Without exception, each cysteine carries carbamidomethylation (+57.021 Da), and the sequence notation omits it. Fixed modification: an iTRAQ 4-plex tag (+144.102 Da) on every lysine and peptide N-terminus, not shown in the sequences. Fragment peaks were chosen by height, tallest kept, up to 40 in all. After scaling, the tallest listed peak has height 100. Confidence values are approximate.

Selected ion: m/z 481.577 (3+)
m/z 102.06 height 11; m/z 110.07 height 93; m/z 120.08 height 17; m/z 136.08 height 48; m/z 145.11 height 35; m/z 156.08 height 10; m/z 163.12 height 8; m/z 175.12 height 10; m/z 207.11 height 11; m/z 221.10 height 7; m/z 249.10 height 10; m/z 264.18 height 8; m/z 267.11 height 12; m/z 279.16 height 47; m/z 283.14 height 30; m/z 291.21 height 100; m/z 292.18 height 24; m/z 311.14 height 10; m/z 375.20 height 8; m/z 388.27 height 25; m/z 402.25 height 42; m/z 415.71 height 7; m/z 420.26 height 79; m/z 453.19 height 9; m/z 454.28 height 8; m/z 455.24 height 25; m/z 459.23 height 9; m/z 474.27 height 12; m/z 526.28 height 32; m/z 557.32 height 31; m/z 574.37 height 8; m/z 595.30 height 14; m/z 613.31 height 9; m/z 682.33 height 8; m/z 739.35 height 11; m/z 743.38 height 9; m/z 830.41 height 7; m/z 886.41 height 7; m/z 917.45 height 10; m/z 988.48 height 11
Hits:
* FYASSGEHEK [99%]
Chemical formula: C59[13C]6H95N15[15N]2O20; Explained intensity: 82%; Backbone bonds with an ion: 8 of 9; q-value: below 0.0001; Neutral mass: 1441.709 Da; Residues whose order the peaks leave open: G6-E7
Fragment ions:
| m/z | ion |
|---|---|
| 102.06 | E immonium |
| 110.07 | H immonium |
| 120.08 | F immonium |
| 136.08 | Y immonium |
| 145.11 | whole tag |
| 249.10 | internal-EH-H2O |
| 264.18 | a1 |
| 267.11 | internal-EH |
| 279.16 | y3++ |
| 291.21 | y1 |
| 292.18 | b1 |
| 402.25 | y2-H2O |
| 415.71 | y6++ |
| 420.26 | y2 |
| 455.24 | b2 |
| 459.23 | y7++ |
| 526.28 | b3 |
| 557.32 | y3 |
| 595.30 | b4-H2O |
| 613.31 | b4 |
| 682.33 | b5-H2O |
| 739.35 | b6-H2O |
| 743.38 | y5 |
| 830.41 | y6 |
| 886.41 | b7 |
| 917.45 | y7 |
| 988.48 | y8 |

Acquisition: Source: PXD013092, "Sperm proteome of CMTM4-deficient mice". The sample material stems from Mus musculus. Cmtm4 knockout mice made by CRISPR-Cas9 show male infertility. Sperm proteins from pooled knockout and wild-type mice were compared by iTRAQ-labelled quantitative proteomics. Recorded for this sample: material: sperm; itraq mix: Cmtm4 knockout and wild type. Enzyme: trypsin. Instrument = Q Exactive.